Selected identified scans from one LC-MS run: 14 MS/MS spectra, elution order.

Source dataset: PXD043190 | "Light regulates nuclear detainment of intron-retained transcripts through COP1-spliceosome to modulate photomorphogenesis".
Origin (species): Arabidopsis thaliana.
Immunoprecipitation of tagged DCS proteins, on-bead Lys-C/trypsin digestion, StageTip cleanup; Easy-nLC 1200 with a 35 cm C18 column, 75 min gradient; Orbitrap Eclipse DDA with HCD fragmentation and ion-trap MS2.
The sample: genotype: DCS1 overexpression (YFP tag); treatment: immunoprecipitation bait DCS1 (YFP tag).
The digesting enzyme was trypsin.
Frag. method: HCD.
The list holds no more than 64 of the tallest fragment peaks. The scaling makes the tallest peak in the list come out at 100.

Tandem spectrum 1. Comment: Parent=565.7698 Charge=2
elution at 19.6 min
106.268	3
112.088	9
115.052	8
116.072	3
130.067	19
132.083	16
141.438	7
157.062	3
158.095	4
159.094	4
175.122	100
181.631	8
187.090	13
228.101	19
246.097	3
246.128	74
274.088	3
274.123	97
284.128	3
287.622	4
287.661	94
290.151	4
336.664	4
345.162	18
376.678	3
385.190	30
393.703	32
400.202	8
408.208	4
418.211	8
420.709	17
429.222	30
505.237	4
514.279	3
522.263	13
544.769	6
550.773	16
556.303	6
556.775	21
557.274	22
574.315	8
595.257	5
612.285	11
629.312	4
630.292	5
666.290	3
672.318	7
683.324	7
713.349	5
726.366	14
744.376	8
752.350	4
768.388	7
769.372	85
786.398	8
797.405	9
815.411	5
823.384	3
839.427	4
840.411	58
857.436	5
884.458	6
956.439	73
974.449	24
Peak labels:
- 175.122: y(1)
- 290.151: y(2)
- 418.211: y(3)
- 574.315: y(4)
- 287.661: y(4)²⁺
- 786.398: y(6)
- 393.703: y(6)²⁺
- 857.436: y(7)
- 429.222: y(7)²⁺
- 522.263: y(8)²⁺
- 274.123: b(2)
- 345.162: b(3)
- 713.349: b(6)
- 956.439: b(8)
- 158.095: y(1)-NH3
- 400.202: y(3)-H2O
- 556.303: y(4)-H2O
- 672.318: y(5)-NH3
- 336.664: y(5)-NH3²⁺
- 768.388: y(6)-H2O
- 769.372: y(6)-NH3
- 385.190: y(6)-NH3²⁺
- 839.427: y(7)-H2O
- 840.411: y(7)-NH3
- 420.709: y(7)-NH3²⁺
- 246.128: a(2)
- 556.775: precursor-H2O²⁺
- 284.128: internal-APD
- 612.285: internal-PDRQD
- 112.088: R-NH3 immonium
- 159.094: W immonium
- 557.274: precursor-H2O²⁺+i
Peptide candidates:
  SWAPDRQDR - 0.99
Mods: none; Calculated mass: 1129.5265 Da; Matched intensity: 78%; Backbone bonds with an ion: 7 of 8

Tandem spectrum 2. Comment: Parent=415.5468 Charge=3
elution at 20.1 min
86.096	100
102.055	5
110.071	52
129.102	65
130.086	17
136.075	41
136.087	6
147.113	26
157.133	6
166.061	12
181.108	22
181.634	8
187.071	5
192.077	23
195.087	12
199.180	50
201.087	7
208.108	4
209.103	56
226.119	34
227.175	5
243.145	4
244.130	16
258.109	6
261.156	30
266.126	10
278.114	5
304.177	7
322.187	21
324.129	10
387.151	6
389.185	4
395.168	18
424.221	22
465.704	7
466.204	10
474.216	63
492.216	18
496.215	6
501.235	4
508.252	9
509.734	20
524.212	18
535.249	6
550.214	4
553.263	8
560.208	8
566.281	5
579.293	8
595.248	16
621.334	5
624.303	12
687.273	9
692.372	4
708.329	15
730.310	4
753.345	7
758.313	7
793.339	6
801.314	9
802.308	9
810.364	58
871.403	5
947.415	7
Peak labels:
- 147.113: y(1)
- 261.156: y(2)
- 424.221: y(3)
- 553.263: y(4)
- 624.303: y(5)
- 753.345: y(6)
- 810.364: y(7)
- 947.415: y(8)
- 474.216: y(8)²⁺
- 509.734: y(9)²⁺
- 566.281: y(10)²⁺
- 227.175: b(2)
- 621.334: b(6)
- 692.372: b(7)
- 129.102: y(1)-H2O
- 130.086: y(1)-NH3
- 243.145: y(2)-H2O
- 244.130: y(2)-NH3
- 535.249: y(4)-H2O
- 793.339: y(7)-NH3
- 465.704: y(8)-NH3²⁺
- 199.180: a(2)
- 181.108: internal-AH-CO
- 187.071: internal-GE
- 195.087: internal-HG
- 201.087: internal-EA
- 209.103: internal-AH
- 258.109: internal-GEA
- 266.126: internal-AHG
- 278.114: internal-YN
- 322.187: internal-IAH
- 324.129: internal-HGE
- 387.151: internal-GEAE
- 395.168: internal-AHGE
- 86.096: L/I immonium
- 102.055: E immonium
- 110.071: H immonium
- 136.075: Y immonium
Peptide candidates:
  LIAHGEAEYNK - 0.99
Mods: none; Calculated mass: 1243.6197 Da; Matched intensity: 76%; Backbone bonds with an ion: 10 of 10

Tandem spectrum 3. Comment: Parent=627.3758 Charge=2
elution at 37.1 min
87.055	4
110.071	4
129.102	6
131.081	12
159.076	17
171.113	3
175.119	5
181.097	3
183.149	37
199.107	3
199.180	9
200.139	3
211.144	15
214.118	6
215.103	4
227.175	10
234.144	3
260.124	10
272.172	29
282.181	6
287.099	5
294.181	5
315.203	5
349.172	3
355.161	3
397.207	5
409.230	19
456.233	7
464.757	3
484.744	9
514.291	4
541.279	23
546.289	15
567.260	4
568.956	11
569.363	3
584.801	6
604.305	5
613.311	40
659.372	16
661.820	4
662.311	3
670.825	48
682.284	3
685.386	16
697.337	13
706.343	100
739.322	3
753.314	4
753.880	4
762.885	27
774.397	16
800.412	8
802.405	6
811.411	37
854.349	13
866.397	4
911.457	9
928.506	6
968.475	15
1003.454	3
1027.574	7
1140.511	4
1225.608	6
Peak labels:
- 315.203: y(3)
- 685.386: y(7)
- 800.412: y(8)
- 928.506: y(9)
- 464.757: y(9)²⁺
- 1027.574: y(10)
- 514.291: y(10)²⁺
- 227.175: b(2)
- 569.363: b(5)
- 129.102: y(1)-H2O
- 200.139: y(2)-H2O
- 199.180: a(2)
Peptide candidates:
  LIVKDPSVSPAK - 0.90
Mods: none; Calculated mass: 1252.7391 Da; Matched intensity: 11%; Backbone bonds with an ion: 5 of 11

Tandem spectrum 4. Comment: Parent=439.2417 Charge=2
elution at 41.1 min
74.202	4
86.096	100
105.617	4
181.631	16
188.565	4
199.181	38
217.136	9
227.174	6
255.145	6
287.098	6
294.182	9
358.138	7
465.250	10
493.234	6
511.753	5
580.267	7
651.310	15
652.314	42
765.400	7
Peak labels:
- 294.182: y(2)
- 465.250: y(4)
- 580.267: y(5)
- 651.310: y(6)
- 227.174: b(2)
- 199.181: a(2)
- 287.098: internal-DGN
- 358.138: internal-ADGN
- 86.096: L/I immonium
Peptide candidates:
  LLADGNFK - 0.98
Mods: none; Calculated mass: 876.4705 Da; Matched intensity: 66%; Backbone bonds with an ion: 4 of 7

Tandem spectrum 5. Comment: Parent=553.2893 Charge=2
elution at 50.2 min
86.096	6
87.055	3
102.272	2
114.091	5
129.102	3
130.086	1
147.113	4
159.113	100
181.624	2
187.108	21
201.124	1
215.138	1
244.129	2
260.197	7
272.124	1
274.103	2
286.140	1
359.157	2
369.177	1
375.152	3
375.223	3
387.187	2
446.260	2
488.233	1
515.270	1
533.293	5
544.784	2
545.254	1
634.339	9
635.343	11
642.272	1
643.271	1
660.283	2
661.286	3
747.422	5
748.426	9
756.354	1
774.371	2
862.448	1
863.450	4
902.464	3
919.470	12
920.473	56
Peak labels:
- 147.113: y(1)
- 260.197: y(2)
- 375.223: y(3)
- 446.260: y(4)
- 533.293: y(5)
- 634.339: y(6)
- 747.422: y(7)
- 862.448: y(8)
- 919.470: y(9)
- 187.108: b(2)
- 244.129: b(3)
- 359.157: b(4)
- 129.102: y(1)-H2O
- 130.086: y(1)-NH3
- 159.113: a(2)
- 215.138: internal-LT
- 272.124: internal-VGD
- 274.103: internal-SAD
- 286.140: internal-GDL
- 375.152: internal-TSAD
- 387.187: internal-GDLT
- 86.096: L/I immonium
Peptide candidates:
  SVGDLTSADLK - 0.99
Mods: none; Calculated mass: 1104.5663 Da; Matched intensity: 63%; Backbone bonds with an ion: 9 of 10

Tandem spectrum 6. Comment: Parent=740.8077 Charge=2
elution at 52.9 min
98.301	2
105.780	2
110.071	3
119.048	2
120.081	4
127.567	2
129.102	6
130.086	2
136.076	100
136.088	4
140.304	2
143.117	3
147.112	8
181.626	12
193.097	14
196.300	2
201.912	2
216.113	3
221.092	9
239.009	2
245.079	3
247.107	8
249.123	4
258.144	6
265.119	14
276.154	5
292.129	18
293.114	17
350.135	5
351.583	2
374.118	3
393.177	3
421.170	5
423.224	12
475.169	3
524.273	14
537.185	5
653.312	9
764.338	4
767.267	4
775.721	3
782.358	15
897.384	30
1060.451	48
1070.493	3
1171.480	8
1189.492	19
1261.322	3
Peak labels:
- 147.112: y(1)
- 276.154: y(2)
- 423.224: y(3)
- 524.273: y(4)
- 653.312: y(5)
- 782.358: y(6)
- 897.384: y(7)
- 1060.451: y(8)
- 1189.492: y(9)
- 292.129: b(3)
- 421.170: b(4)
- 129.102: y(1)-H2O
- 130.086: y(1)-NH3
- 258.144: y(2)-H2O
- 764.338: y(6)-H2O
- 1171.480: y(9)-H2O
- 393.177: a(4)
- 193.097: internal-GY-CO
- 221.092: internal-GY
- 245.079: internal-DE
- 249.123: internal-TF
- 265.119: internal-YE-CO
- 293.114: internal-YE
- 350.135: internal-GYE
- 374.118: internal-DEE
- 475.169: internal-DEET
- 537.185: internal-EYDE
- 120.081: F immonium
- 136.076: Y immonium
Peptide candidates:
  AGYEYDEETFEK - 0.99
Mods: none; Calculated mass: 1479.6042 Da; Matched intensity: 86%; Backbone bonds with an ion: 9 of 11

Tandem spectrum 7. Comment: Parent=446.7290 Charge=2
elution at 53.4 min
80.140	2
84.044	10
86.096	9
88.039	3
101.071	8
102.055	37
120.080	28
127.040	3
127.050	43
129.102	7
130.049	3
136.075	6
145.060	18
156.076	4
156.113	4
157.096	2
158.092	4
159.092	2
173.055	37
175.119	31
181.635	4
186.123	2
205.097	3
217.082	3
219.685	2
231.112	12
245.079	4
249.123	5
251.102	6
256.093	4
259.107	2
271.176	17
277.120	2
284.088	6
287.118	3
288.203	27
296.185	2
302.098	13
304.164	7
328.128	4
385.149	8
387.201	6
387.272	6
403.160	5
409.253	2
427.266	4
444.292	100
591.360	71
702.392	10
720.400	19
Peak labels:
- 175.119: y(1)
- 288.203: y(2)
- 387.272: y(3)
- 444.292: y(4)
- 591.360: y(5)
- 296.185: y(5)²⁺
- 720.400: y(6)
- 173.055: b(2)
- 302.098: b(3)
- 158.092: y(1)-NH3
- 271.176: y(2)-NH3
- 427.266: y(4)-NH3
- 702.392: y(6)-H2O
- 284.088: b(3)-H2O
- 145.060: a(2)
- 129.102: internal-GV-CO
- 157.096: internal-GV
- 205.097: internal-FG
- 249.123: internal-EF-CO
- 259.107: internal-EF-H2O
- 277.120: internal-EF
- 304.164: internal-FGV
- 84.044: E-H2O immonium
- 86.096: L/I immonium
- 88.039: D immonium
- 102.055: E immonium
- 120.080: F immonium
Peptide candidates:
  GDEFGVLR - 0.99
Mods: none; Calculated mass: 891.4450 Da; Matched intensity: 77%; Backbone bonds with an ion: 6 of 7

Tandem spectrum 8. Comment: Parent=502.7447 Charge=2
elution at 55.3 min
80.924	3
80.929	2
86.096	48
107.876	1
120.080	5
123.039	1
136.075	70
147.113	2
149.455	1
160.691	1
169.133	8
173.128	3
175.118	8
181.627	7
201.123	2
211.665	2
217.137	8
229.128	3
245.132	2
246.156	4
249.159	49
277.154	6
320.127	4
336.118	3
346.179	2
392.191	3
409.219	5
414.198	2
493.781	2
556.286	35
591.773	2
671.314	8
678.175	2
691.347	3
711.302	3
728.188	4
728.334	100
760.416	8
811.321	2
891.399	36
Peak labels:
- 175.118: y(1)
- 246.156: y(2)
- 409.219: y(3)
- 556.286: y(4)
- 671.314: y(5)
- 728.334: y(6)
- 891.399: y(7)
- 277.154: b(2)
- 229.128: y(2)-NH3
- 392.191: y(3)-NH3
- 711.302: y(6)-NH3
- 249.159: a(2)
- 336.118: internal-YGD
- 86.096: L/I immonium
- 120.080: F immonium
- 136.075: Y immonium
Peptide candidates:
  LYGDFYAR - 0.99
Mods: none; Calculated mass: 1003.4763 Da; Matched intensity: 84%; Backbone bonds with an ion: 7 of 7

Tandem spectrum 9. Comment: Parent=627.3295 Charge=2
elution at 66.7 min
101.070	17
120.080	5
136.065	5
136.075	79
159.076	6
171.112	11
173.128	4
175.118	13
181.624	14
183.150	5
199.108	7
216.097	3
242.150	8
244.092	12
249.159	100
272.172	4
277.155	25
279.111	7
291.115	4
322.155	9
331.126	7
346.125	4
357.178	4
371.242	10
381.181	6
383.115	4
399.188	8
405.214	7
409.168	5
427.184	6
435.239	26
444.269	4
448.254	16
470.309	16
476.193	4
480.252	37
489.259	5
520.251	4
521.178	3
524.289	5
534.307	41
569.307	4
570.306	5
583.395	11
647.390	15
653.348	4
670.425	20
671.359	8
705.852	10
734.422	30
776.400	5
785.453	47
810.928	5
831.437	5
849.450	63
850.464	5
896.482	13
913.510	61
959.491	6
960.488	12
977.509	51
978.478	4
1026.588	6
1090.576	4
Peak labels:
- 175.118: y(1)
- 322.155: y(2)
- 435.239: y(3)
- 534.307: y(4)
- 647.390: y(5)
- 734.422: y(6)
- 849.450: y(7)
- 977.509: y(8)
- 489.259: y(8)²⁺
- 277.155: b(2)
- 405.214: b(3)
- 371.242: y(3)-CH4SO
- 470.309: y(4)-CH4SO
- 583.395: y(5)-CH4SO
- 670.425: y(6)-CH4SO
- 785.453: y(7)-CH4SO
- 831.437: y(7)-H2O
- 913.510: y(8)-CH4SO
- 959.491: y(8)-H2O
- 960.488: y(8)-NH3
- 480.252: y(8)-H2O²⁺
- 1026.588: y(9)-CH4SO
- 249.159: a(2)
- 216.097: internal-QD-CO
- 242.150: internal-LQ
- 244.092: internal-QD
- 331.126: internal-QDS
- 357.178: internal-LQD
- 101.070: Q immonium
- 136.075: Y immonium
Peptide candidates:
  YLQDSIVLM[Oxidation]R - 0.99
Mods: oxidation on M9; Calculated mass: 1252.6486 Da; Matched intensity: 78%; Backbone bonds with an ion: 8 of 9

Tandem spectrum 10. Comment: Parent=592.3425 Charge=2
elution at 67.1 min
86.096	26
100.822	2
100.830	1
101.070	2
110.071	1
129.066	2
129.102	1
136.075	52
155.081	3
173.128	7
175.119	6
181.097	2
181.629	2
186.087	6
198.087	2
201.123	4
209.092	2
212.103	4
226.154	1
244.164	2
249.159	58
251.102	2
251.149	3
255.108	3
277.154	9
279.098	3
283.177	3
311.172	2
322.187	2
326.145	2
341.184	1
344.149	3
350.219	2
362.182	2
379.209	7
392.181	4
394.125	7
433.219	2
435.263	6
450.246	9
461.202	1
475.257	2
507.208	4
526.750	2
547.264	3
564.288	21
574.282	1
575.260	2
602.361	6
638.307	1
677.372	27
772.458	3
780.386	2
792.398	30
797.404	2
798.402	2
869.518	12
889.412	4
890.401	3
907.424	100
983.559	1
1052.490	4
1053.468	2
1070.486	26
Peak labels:
- 175.119: y(1)
- 602.361: y(6)
- 869.518: y(9)
- 435.263: y(9)²⁺
- 983.559: y(10)
- 201.123: b(2)
- 173.128: a(2)
- 86.096: L/I immonium
Peptide candidates:
  SLNPGIGTIGVR - 0.90
Mods: none; Calculated mass: 1182.6721 Da; Matched intensity: 13%; Backbone bonds with an ion: 4 of 11
Another precursor seems to contribute: LYDDLNAGFR [z=2] - b(2) 277.154, y(2) 322.187, y(3) 379.209, b(3) 392.181, y(4) 450.246, b(4) 507.208, y(5) 564.288, y(6) 677.372, y(7) 792.398, y(8) 907.424, y(9) 1070.486

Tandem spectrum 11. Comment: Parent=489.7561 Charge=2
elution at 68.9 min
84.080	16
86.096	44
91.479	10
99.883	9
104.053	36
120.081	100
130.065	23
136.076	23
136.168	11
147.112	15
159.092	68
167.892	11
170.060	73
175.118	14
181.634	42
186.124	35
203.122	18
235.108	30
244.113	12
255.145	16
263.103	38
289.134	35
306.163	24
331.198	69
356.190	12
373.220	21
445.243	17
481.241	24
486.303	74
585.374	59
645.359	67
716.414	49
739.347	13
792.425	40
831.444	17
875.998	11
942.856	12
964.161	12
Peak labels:
- 175.118: y(1)
- 373.220: y(3)
- 486.303: y(4)
- 585.374: y(5)
- 716.414: y(6)
- 831.444: y(7)
- 263.103: b(2)
- 255.145: y(2)-NH3
- 356.190: y(3)-NH3
- 235.108: a(2)
- 481.241: precursor-NH3²⁺
- 86.096: L/I immonium
- 104.053: M immonium
- 120.081: F immonium
Peptide candidates:
  FDMVITPR - 0.99
Mods: none; Calculated mass: 977.5004 Da; Matched intensity: 45%; Backbone bonds with an ion: 6 of 7

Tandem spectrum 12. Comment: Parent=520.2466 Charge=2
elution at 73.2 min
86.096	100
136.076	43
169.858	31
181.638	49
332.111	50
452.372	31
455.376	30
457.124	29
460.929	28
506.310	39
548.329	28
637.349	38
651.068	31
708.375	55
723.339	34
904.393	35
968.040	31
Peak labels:
- 506.310: y(4)
- 637.349: y(5)
- 708.375: y(6)
- 332.111: b(3)
- 86.096: L/I immonium
Peptide candidates:
  TDDAMALFR - 0.90
Mods: none; Calculated mass: 1038.4804 Da; Matched intensity: 42%; Backbone bonds with an ion: 3 of 8

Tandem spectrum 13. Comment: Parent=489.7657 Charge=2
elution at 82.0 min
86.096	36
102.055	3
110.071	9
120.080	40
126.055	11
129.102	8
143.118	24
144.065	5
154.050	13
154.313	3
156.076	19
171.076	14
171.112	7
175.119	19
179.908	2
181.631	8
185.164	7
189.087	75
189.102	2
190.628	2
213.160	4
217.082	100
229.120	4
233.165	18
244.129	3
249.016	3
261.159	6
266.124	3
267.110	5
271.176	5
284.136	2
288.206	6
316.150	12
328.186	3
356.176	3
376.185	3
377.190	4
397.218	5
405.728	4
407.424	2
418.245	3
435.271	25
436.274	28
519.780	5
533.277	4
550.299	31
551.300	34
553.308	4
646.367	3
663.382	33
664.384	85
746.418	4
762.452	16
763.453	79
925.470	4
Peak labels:
- 175.119: y(1)
- 288.206: y(2)
- 435.271: y(3)
- 550.299: y(4)
- 663.382: y(5)
- 762.452: y(6)
- 217.082: b(2)
- 316.150: b(3)
- 271.176: y(2)-NH3
- 418.245: y(3)-NH3
- 533.277: y(4)-NH3
- 189.087: a(2)
- 185.164: internal-VL-CO
- 213.160: internal-VL
- 229.120: internal-EV
- 233.165: internal-FI-CO
- 261.159: internal-FI
- 328.186: internal-VLD
- 376.185: internal-LDF
- 86.096: L/I immonium
- 102.055: E immonium
- 120.080: F immonium
Peptide candidates:
  SEVLDFIR - 0.99
Mods: none; Calculated mass: 977.5182 Da; Matched intensity: 53%; Backbone bonds with an ion: 6 of 7

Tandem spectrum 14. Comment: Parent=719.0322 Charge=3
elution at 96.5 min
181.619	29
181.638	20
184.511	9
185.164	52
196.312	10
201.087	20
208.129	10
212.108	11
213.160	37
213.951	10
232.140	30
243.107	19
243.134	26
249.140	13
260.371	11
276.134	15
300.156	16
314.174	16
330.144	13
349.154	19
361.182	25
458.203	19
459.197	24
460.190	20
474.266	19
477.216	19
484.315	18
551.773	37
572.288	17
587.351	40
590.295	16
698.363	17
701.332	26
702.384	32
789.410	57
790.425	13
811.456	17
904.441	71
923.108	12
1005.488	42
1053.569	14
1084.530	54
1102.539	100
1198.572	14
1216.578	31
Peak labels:
- 232.140: y(2)
- 361.182: y(3)
- 474.266: y(4)
- 587.351: y(5)
- 702.384: y(6)
- 789.410: y(7)
- 904.441: y(8)
- 1005.488: y(9)
- 1102.539: y(10)
- 551.773: y(10)²⁺
- 1216.578: y(11)
- 213.160: b(2)
- 698.363: b(7)
- 811.456: b(8)
- 1053.569: b(10)
- 1084.530: y(10)-H2O
- 1198.572: y(11)-H2O
- 185.164: a(2)
- 243.107: internal-QN
- 243.134: internal-LE
- 300.156: internal-LEG
Peptide candidates:
  VLEGLEGIQNPTDSDLIEGR - 0.99
Mods: none; Calculated mass: 2154.0804 Da; Matched intensity: 66%; Backbone bonds with an ion: 13 of 19